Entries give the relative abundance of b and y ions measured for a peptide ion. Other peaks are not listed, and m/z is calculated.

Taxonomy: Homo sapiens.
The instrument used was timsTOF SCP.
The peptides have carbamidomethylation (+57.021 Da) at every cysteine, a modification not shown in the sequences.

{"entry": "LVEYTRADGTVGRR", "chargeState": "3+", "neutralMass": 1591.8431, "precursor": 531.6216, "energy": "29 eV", "peaks": [[213.1598, 166, "b2"], [244.1586, 147, "y4(2+)"], [294.6824, 129, "y5(2+)"], [323.1932, 540, "y6(2+)"], [331.2201, 125, "y2"], [342.2024, 160, "b3"], [380.7067, 63, "y7(2+)"], [388.2415, 200, "y3"], [416.2252, 76, "y8(2+)"], [417.2294, 20, "b7(2+)"], [487.3099, 102, "y4"], [494.2758, 100, "y9(2+)"], [544.7996, 151, "y10(2+)"], [553.7775, 149, "b10(2+)"], [606.3134, 104, "b5"], [626.3312, 250, "y11(2+)"], [645.3791, 266, "y6"], [690.8525, 1000, "y12(2+)"], [709.8730, 57, "b13(2+)"], [740.3868, 722, "y13(2+)"], [760.4060, 110, "y7"], [762.4145, 59, "b6"], [831.4431, 57, "y8"], [948.4785, 141, "b8"], [1106.5476, 51, "b10"]]}

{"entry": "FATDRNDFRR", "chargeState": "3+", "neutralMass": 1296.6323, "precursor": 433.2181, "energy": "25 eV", "peaks": [[239.6479, 1000, "y3(2+)"], [297.1613, 262, "y4(2+)"], [331.2201, 162, "y2"], [354.1828, 280, "y5(2+)"], [432.2334, 480, "y6(2+)"], [435.1874, 196, "b4"], [478.2885, 171, "y3"], [489.7468, 296, "y7(2+)"], [540.2707, 265, "y8(2+)"], [575.7892, 324, "y9(2+)"], [591.2885, 280, "b5"], [705.3315, 140, "b6"], [707.3583, 221, "y5"], [820.3584, 492, "b7"], [978.4864, 243, "y7"]]}

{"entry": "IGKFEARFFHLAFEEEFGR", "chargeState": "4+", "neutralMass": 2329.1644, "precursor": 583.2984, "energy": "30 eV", "peaks": [[288.1630, 420, "b5(2+)"], [508.2514, 773, "y4"], [575.3188, 529, "b5"], [617.3300, 1000, "b10(2+)"], [637.2940, 370, "y5"], [709.3906, 479, "b12(2+)"], [766.3366, 395, "y6"], [878.4337, 336, "y14(2+)"], [913.4050, 269, "y7"], [984.4421, 84, "y8"]]}

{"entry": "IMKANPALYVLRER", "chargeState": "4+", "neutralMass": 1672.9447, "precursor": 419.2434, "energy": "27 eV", "peaks": [[304.1616, 427, "y2"], [373.2268, 291, "b3"], [418.2429, 670, "y6(2+)"], [444.2639, 641, "b4"], [474.7849, 660, "y7(2+)"], [510.3035, 825, "y8(2+)"], [558.8298, 757, "y9(2+)"], [573.3467, 942, "y4"], [615.8513, 1000, "y10(2+)"], [651.3699, 456, "y11(2+)"], [672.4152, 553, "y5"], [726.3967, 660, "b7"], [835.4785, 573, "y6"]]}